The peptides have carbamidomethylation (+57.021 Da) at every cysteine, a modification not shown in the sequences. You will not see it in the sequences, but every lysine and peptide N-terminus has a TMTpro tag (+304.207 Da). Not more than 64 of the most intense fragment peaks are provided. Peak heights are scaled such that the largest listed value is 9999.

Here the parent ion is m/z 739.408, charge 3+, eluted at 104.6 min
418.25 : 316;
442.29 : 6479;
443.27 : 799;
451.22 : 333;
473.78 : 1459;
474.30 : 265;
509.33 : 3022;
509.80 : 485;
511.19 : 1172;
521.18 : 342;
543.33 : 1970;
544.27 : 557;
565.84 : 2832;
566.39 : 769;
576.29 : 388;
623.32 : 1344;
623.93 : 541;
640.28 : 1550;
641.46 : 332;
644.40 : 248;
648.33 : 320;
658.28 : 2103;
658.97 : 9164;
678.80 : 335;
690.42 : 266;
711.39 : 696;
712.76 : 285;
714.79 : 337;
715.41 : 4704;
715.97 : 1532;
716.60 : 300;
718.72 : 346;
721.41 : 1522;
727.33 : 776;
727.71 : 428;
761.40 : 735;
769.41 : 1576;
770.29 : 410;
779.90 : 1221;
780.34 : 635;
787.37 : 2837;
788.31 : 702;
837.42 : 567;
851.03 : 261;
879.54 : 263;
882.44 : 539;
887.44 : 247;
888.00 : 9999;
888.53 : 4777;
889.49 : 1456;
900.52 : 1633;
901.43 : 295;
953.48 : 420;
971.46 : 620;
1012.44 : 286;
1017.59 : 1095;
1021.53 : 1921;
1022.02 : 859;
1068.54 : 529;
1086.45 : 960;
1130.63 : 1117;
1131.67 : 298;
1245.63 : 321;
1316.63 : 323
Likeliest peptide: LETLQGAIDALEDTPGLR [almost certain, 99%]
Elemental formula: C90[13C]7H163N23[15N]2O33; Theoretical neutral mass: 2215.2021 Da; Matched intensity: 76%; Protein's organism: Streptomyces formicae; Precursor neutral mass: 2215.202 Da; Order taken from the database: E2-T3, Q5-G6, P15-L17
Labelled peaks:
b_1 418.25
y_4 442.29
y_4 13C 443.27
b_6^2 473.78
b_7^2 509.33
y_5 543.33
y_5 13C 544.27
b_8^2 565.84
b_9^2 623.32
y_6-18 640.28
y_6-18 13C 641.46
b_3 648.33
y_6 658.28
b_10^2 658.97
b_11^2 715.41
b_4 761.40
y_7-18 769.41
y_7-18 13C 770.29
b_12^2 779.90
y_7 787.37
y_7 13C 788.31
b_13^2 837.42
y_8-18 882.44
b_14^2 888.00
y_8 900.52
y_8 13C 901.43
y_9-18 953.48
y_9 971.46
b_7 1017.59
b_17^2 1021.53
y_10-18 1068.54
y_10 1086.45
b_8 1130.63
b_8 13C 1131.67
b_9 1245.63
b_10 1316.63

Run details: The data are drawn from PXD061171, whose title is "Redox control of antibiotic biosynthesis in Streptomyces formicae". The sample is from Streptomyces formicae. Sample conditions: material: whole-cell biomass; medium: SFM agar; time: 5 days growth. Peptides were produced with trypsin as the protease. Recorded with CID fragmentation (instrument: Orbitrap Eclipse). Fragment masses are of low resolution, good to about 0.5 m/z.